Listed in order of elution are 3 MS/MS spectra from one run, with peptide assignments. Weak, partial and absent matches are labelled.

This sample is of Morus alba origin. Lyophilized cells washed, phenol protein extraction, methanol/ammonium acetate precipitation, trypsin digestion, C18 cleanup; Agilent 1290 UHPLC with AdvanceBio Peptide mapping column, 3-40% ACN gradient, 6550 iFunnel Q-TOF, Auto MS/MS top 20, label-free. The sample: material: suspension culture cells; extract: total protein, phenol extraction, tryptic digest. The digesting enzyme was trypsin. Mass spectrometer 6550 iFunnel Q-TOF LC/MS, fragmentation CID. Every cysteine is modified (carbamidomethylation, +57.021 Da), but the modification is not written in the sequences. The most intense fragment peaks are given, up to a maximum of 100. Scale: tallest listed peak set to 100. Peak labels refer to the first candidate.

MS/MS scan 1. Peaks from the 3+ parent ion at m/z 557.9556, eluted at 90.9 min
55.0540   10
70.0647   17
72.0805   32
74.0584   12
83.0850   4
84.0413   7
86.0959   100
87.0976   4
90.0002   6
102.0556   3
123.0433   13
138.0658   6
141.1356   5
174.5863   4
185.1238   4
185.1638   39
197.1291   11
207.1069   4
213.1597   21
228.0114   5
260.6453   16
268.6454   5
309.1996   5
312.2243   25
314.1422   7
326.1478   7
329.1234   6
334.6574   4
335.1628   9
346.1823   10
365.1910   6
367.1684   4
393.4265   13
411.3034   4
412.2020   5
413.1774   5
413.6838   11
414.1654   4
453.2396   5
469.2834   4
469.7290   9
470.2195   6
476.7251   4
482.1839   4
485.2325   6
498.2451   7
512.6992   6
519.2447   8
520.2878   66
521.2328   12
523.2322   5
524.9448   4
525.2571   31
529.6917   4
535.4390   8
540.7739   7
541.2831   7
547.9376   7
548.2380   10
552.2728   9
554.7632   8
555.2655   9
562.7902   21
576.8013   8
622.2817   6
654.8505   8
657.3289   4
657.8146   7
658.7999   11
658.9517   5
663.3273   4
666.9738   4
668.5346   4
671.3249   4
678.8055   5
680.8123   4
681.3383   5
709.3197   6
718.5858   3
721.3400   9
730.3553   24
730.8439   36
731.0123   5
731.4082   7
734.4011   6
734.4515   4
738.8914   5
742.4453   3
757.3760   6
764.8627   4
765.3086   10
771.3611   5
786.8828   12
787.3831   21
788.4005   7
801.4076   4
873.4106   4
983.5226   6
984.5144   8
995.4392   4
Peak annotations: none made
Top hit: unidentified
Measured neutral mass: 1670.845 Da

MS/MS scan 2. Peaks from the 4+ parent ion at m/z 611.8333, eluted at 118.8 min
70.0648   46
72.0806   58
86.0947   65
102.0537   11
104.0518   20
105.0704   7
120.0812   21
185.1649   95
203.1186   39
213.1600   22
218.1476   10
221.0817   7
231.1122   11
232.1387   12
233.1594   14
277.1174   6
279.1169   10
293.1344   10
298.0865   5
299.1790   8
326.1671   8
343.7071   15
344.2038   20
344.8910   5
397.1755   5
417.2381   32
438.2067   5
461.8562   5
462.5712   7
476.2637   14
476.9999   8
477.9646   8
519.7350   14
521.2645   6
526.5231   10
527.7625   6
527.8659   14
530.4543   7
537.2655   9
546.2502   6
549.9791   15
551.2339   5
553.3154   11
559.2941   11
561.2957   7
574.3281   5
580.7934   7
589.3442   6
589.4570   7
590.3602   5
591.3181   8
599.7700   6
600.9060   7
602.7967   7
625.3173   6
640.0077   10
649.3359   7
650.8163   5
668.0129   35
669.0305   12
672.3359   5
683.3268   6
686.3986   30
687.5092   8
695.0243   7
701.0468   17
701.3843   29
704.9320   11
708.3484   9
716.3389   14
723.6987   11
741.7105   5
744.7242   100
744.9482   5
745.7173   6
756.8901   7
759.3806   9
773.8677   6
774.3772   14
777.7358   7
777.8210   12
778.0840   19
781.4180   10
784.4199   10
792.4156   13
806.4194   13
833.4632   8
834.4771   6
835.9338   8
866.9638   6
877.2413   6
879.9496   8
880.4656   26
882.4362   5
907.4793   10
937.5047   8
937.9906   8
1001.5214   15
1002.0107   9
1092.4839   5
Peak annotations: P immonium = 70.0648; V immonium = 72.0806; L/I immonium = 86.0947; E immonium = 102.0537; M immonium = 104.0518; F immonium = 120.0812; a2 = 185.1649; b2 = 213.1600; y2 = 232.1387; y6++ = 343.7071; b3 = 344.2038; y7++ = 417.2381; y4 = 476.2637; b6-H2O = 553.3154; y5 = 589.3442; y18+++ = 668.0129; y6 = 686.3986; y19+++ = 701.0468; y19+++ 13C = 701.3843; y20+++ = 744.7242; b14++ = 756.8901; y21+++ = 777.7358; b15++ = 806.4194; y7 = 833.4632; b16++ = 879.9496; y15-NH3++ = 880.4656; y16++ = 937.5047; y18++ = 1001.5214
Top hit: LVMVGAPEKPLELPVFPLLMGR + a calcium ion in place of two protons (+37.947 Da) (site open)
Assignment confidence: probable, 90%
Protein match: mannitol dehydrogenase (L484_002334, W9R066)
Measured neutral mass: 2443.304 Da

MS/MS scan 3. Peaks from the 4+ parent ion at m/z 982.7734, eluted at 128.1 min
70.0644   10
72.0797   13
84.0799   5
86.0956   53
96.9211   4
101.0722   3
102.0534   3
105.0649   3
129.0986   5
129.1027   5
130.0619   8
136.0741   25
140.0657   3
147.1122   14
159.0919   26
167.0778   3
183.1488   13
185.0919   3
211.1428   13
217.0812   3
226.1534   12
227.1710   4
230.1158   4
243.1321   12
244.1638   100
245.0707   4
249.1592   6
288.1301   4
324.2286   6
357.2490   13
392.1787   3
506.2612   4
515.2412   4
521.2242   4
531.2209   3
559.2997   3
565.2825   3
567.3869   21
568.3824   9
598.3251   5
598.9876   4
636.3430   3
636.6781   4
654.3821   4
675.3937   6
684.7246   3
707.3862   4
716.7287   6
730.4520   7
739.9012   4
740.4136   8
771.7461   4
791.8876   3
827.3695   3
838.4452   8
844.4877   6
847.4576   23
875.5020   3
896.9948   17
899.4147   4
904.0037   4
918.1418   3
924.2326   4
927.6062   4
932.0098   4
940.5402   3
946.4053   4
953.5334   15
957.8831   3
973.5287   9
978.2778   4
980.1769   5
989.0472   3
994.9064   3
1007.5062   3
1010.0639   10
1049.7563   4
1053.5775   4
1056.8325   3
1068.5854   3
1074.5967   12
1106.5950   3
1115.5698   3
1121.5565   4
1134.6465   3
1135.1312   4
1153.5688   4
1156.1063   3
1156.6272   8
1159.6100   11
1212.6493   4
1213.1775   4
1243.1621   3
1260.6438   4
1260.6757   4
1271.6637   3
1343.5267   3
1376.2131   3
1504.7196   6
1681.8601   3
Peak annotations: P immonium = 70.0644; V immonium = 72.0797; K-NH3 immonium = 84.0799; L/I immonium = 86.0956; E immonium = 102.0534; y1-H2O = 129.1027; Y immonium = 136.0741; y1 = 147.1122; W immonium = 159.0919; int(PL-CO) = 183.1488; int(PL) = 211.1428; int(ES) = 217.0812; y2-H2O = 226.1534; int(LE) = 243.1321; y2 = 244.1638; int(PIL) = 324.2286; y3 = 357.2490; int(YID) = 392.1787; int(EYID) = 521.2242; int(TWEN) = 531.2209; y5 = 567.3869; b16+++ = 598.3251; b12++ = 675.3937; b19+++ = 716.7287; y6 = 730.4520; b13++ = 739.9012; b15-H2O++ = 838.4452; y7 = 844.4877; b15++ = 847.4576; b16++ = 896.9948; b17++ = 953.5334; y8 = 973.5287; p-H2O++++ = 978.2778; b18++ = 1010.0639; b9 = 1068.5854; b19++ = 1074.5967; b29+++ = 1153.5688; b20++ = 1156.1063; y9 = 1159.6100; b21++ = 1212.6493; y10 = 1260.6757; b24-H2O++ = 1376.2131; y12 = 1504.7196
Top hit: VPVLVHHDK(+43.01)PLAESQVILEYIDETWENYPILPK
Assignment confidence: likely, 70%
Other candidates: (+43.01)-VPVLVHHDKPLAESQVILEYIDETWENYPILPK (unlikely, 5%)
Measured neutral mass: 3927.064 Da